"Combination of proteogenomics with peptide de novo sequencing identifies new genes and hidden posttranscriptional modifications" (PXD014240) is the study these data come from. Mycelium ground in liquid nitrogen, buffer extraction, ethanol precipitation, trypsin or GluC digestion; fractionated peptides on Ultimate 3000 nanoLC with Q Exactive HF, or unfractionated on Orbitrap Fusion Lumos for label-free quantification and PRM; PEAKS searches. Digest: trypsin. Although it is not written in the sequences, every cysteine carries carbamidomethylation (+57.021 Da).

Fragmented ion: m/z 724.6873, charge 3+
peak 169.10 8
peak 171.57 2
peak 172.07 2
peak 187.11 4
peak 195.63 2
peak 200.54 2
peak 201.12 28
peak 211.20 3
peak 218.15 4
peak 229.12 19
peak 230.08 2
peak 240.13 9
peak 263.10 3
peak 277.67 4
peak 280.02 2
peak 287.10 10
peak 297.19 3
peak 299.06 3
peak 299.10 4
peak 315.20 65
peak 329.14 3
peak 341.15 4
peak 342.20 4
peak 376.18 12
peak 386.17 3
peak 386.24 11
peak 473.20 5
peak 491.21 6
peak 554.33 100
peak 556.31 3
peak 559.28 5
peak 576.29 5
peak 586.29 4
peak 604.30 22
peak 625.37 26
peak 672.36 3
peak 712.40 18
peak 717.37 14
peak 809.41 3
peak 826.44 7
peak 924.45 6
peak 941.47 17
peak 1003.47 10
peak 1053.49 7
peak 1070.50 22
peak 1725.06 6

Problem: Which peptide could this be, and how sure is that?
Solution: N(deam)LFDLLGNDVEDNSAPAAPAK
Est. probability: 99%
Other contenders: nothing close

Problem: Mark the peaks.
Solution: 218.15 y_2, 315.20 y_3, 386.24 y_4, 554.33 y_6, 277.67 y_6^2, 625.37 y_7, 712.40 y_8, 826.44 y_9, 941.47 y_10, 1070.50 y_11, 229.12 b_2, 376.18 b_3, 491.21 b_4, 604.30 b_5, 1003.47 b_9, 809.41 y_9-17, 924.45 y_10-17, 576.29 y_12-18^2, 473.20 b_4-18, 586.29 b_5-18, 201.12 a_2, 169.10 AP internal, 172.07 GN internal, 230.08 ND internal, 240.13 APA internal, 263.10 FD internal, 287.10 GND internal, 329.14 NDV internal, 342.20 DLL internal, 386.17 GNDV internal

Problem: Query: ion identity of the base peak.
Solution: Peak m/z 554.33 -> y_6: the last 6 residues (PAAPAK), charge 1+.

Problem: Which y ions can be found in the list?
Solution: y2, y3, y4, y6, y7, y8, y9, y10 and y11.

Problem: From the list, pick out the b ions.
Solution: b2, b3, b4, b5 and b9.